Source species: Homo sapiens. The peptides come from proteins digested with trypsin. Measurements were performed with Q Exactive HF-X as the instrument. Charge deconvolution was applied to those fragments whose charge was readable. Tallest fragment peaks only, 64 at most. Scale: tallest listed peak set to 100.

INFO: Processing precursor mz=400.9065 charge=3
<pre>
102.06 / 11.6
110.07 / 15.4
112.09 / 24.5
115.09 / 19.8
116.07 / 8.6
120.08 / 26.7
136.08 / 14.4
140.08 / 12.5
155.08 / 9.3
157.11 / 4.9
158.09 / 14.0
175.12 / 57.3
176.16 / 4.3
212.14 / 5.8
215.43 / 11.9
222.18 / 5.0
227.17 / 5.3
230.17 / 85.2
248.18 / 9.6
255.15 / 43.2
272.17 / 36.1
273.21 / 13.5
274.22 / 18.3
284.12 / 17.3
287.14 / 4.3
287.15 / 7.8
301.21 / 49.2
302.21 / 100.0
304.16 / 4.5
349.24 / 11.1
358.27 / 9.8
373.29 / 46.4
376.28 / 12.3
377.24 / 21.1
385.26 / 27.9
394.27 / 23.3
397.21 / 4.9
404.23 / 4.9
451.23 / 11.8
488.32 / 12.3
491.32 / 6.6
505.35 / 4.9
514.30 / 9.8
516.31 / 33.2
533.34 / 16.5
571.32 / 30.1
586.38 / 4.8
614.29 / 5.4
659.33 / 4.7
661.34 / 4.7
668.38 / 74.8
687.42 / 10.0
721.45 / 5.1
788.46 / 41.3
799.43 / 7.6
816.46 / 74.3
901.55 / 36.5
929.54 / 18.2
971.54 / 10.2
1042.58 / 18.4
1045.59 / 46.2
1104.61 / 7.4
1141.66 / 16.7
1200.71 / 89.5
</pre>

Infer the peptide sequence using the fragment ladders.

The uncharged mass of the precursor at m/z 400.9065 (3+) is 1199.698 Da.

y ions read from the C-terminal end; the starting point is water plus a proton (19.018):
y1 175.12: +156.10 = R
y2 272.17: +97.05 = P
y3 385.26: +113.09 = L/I
y4 514.30: +129.04 = E
y5 571.32: +57.02 = G
y6 668.38: +97.06 = P
End of the y ladder to MH+: 532.32 = a gap (could be F + R, after taking off the terminal +229.16, in either order)

The b ladder begins at 1.007 (a proton) and is read from the N-terminus:
b1 377.24: +376.23 = F with the terminal +229.16
b2 533.34: +156.10 = R
b4 687.42: +154.08 = a gap (could be G + P, in either order)
b5 816.46: +129.04 = E
b6 929.54: +113.08 = L/I
How far from the last b ion to MH+ minus water? 253.15 = a gap (could be P + R, in either order)

The match is [TMT6plex]-FRPGELPR (calculated mass 1199.698 Da). The masses do not tell L from I, so that choice is not read from the ladders.

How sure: almost certain
Annotation: 102.06 (imm E), 112.09 (imm R-NH3), 120.08 (imm F), 157.11 (y1-H2O), 158.09 (y1-NH3), 175.12 (y1), 230.17 (tag ion), 255.15 (y2-NH3), 272.17 (y2), 284.12 (internal PGE), 349.24 (a1), 377.24 (b1), 385.26 (y3), 397.21 (internal PGEL), 404.23 (y7-NH3 2+), 505.35 (a2), 514.30 (y4), 516.31 (b2-NH3), 533.34 (b2), 571.32 (y5), 668.38 (y6), 687.42 (b4), 788.46 (a5), 799.43 (b5-NH3), 816.46 (b5), 901.55 (a6), 929.54 (b6), 1200.71 (precursor)